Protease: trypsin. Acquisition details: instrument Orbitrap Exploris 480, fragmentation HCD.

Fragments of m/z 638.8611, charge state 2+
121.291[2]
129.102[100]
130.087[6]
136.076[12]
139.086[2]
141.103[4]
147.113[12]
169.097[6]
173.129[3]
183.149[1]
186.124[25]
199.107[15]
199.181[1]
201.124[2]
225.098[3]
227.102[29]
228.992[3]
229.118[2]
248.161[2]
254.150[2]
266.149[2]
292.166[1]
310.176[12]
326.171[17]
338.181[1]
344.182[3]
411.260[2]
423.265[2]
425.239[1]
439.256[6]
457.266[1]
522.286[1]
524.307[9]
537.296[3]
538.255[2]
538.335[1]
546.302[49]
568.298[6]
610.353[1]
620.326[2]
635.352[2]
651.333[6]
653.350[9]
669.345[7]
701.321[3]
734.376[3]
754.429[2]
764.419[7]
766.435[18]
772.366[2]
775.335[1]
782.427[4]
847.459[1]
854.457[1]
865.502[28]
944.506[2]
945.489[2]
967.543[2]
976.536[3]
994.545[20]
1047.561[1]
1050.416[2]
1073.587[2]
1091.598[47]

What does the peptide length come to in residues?
Residues: 11.

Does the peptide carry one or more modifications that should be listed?
No, none.

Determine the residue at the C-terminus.
K, lysine.

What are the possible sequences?
GKPEVLETLYK
Estimated probability: 99%

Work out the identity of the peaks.
y1 (147.113), y2 (310.176), y3 (423.265), y4 (524.307), y5 (653.350), y6 (766.435), y7 (865.502), y8 (994.545), y9 (1091.598), y9^2 (546.302), y10^2 (610.353), b2 (186.124), b8 (854.457), b9 (967.543), y1-18 (129.102), y1-17 (130.087), y2-18 (292.166), y8-18 (976.536), y9-18 (1073.587), y9-18^2 (537.296), b2-17 (169.097), b3-17 (266.149), int(PE-28) (199.107), int(EV-28) (201.124), int(PE) (227.102), int(EV) (229.118), int(PEV) (326.171), int(LET) (344.182), int(PEVL) (439.256), int(LETL) (457.266), int(PEVLE) (568.298), int(PEVLET) (669.345), imm. Y (136.076)

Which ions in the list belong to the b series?
b2, b8 and b9.

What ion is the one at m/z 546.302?
m/z 546.302 is identified as y9^2, representing the last 9 residues (PEVLETLYK), charge 2+.